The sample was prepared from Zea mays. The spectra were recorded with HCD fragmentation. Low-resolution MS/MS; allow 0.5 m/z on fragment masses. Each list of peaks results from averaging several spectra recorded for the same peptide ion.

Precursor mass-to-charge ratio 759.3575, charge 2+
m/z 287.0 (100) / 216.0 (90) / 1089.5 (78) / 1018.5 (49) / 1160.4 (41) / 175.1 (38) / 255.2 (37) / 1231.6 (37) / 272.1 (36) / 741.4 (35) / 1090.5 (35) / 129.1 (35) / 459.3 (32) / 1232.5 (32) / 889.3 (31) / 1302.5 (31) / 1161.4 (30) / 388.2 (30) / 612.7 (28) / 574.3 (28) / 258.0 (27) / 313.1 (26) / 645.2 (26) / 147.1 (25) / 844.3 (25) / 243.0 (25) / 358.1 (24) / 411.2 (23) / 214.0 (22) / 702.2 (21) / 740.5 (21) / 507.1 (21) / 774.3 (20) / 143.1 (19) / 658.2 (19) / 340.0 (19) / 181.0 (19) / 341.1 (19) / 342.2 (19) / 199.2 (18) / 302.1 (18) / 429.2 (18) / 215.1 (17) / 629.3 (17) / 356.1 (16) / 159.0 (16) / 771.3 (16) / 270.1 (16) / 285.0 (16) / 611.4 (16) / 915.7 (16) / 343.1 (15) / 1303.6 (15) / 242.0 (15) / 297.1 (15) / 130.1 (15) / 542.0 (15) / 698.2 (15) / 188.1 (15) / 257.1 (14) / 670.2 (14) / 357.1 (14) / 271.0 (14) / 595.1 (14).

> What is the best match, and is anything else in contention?
1. SQAAAAEDEADALQK - 0.99

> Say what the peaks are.
y1-H2O (129.1), y1 (147.1), a2 (188.1), b2 (216.0), y2-H2O (257.1), b3-NH3 (270.1), b3 (287.0), b4-H2O (340.0), b4 (358.1), y3 (388.2), b5-H2O (411.2), b5 (429.2), y4 (459.3), y5 (574.3), b7 (629.3), y6 (645.2), y7 (774.3), y8 (889.3), y9 (1018.5), y10 (1089.5), y10 13C (1090.5), y11 (1160.4), y11 13C (1161.4), y12 (1231.6), y12 13C (1232.5), y13 (1302.5), y13 13C (1303.6)